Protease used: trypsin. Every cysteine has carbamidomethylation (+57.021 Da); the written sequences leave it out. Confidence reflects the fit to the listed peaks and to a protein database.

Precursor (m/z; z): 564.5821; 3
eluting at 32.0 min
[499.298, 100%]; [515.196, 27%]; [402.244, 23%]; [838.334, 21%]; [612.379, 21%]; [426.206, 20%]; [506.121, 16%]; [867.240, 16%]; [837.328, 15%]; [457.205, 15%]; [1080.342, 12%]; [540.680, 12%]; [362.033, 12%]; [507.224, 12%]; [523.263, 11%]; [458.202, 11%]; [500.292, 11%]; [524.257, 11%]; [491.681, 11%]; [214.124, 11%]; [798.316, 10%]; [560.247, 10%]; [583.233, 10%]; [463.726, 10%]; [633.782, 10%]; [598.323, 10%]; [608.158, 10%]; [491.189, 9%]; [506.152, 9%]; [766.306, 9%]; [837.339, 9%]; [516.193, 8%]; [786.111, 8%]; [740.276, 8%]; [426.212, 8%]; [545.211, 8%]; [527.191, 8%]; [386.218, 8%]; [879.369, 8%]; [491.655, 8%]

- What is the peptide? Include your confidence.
  - GRPDPY(ph)AY(ph)IPLNR (99%)

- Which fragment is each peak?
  {"499.298": "y4", "402.244": "y3", "612.379": "y5", "867.240": "int(PDPY(ph)AY(ph))", "837.328": "b7", "1080.342": "b8", "540.680": "b8^2", "523.263": "b5", "463.726": "y7^2", "633.782": "y9^2", "766.306": "b6", "426.212": "b4"}

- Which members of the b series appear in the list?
  b4, b5, b6, b7 and b8.

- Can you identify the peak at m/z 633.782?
  The peak at m/z 633.782 is the ion y9^2, which here means the last 9 residues (PYAYIPLNR), charge 2+.